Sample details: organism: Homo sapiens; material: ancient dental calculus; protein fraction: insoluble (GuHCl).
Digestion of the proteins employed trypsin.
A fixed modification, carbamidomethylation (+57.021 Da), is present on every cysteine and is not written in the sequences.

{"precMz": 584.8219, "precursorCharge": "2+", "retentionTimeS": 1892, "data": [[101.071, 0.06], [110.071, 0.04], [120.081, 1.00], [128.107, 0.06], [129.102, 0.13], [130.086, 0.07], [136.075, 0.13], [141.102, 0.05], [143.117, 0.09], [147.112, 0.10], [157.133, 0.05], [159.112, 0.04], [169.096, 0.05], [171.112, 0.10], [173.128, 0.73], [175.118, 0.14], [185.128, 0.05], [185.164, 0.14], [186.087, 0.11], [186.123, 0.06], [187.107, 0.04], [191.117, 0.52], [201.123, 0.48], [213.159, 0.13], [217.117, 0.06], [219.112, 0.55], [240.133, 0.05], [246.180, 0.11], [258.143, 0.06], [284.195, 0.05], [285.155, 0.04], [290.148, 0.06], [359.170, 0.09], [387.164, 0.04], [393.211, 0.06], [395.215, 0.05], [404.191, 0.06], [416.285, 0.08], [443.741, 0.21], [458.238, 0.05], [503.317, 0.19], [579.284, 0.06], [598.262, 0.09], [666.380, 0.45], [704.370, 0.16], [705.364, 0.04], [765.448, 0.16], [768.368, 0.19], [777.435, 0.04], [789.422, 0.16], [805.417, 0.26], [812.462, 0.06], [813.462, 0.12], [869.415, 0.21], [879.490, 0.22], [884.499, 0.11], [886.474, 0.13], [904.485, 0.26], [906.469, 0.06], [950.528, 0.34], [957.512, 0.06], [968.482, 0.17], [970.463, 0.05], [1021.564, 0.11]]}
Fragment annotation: 147.112 is y1, 503.317 is y4, 666.380 is y5, 171.112 is b2, 285.155 is b3, 129.102 is y1-H2O, 130.086 is y1-NH3, 143.117 is a2, 120.081 is imm(F), 136.075 is imm(Y)
Call: GLNAFYN[Deamidated]IKK
Estimated confidence: about even, 40%